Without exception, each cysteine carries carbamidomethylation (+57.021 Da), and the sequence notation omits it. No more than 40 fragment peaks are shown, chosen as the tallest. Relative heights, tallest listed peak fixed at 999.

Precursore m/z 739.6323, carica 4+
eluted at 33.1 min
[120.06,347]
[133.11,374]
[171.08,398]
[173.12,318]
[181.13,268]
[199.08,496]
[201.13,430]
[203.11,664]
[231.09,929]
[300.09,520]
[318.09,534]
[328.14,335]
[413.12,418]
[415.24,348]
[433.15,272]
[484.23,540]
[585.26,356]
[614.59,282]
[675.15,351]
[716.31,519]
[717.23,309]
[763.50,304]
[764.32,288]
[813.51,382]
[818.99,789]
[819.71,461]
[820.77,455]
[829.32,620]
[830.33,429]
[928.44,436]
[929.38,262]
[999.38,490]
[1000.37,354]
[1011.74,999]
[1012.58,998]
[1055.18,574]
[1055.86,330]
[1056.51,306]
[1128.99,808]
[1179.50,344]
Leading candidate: TESLAPTFSPATLHQDFLAVIMTHTAR
Estimated probability: 99%
PTMs: none
Backbone bonds with an ion: 13 of 26
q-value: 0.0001
Neutral mass: 2954.500 Da
Order not fixed by the main ion series: T1-E2, L4-A5, P10-L18, H24-R27
Peak annotations:
120.06 F immonium
203.11 a2
231.09 b2
300.09 b3-H2O or b6++
318.09 b3
413.12 b4-H2O
484.23 y4
585.26 y5
716.31 y6
717.23 y6 13C
818.99 y22+++
829.32 y7
830.33 y7 13C
928.44 y8
929.38 y8 13C
999.38 y9
1000.37 y9 13C
1011.74 y18++
1055.18 y19++
1128.99 y20++
1179.50 y21++

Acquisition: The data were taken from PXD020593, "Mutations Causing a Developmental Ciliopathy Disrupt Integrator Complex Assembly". Organisms in this study: Drosophila melanogaster and Homo sapiens. Sample conditions: strain: S2. Proteolytic enzyme: trypsin. Instrument = Orbitrap Fusion. The fragment scans are low resolution (about ±0.5 m/z).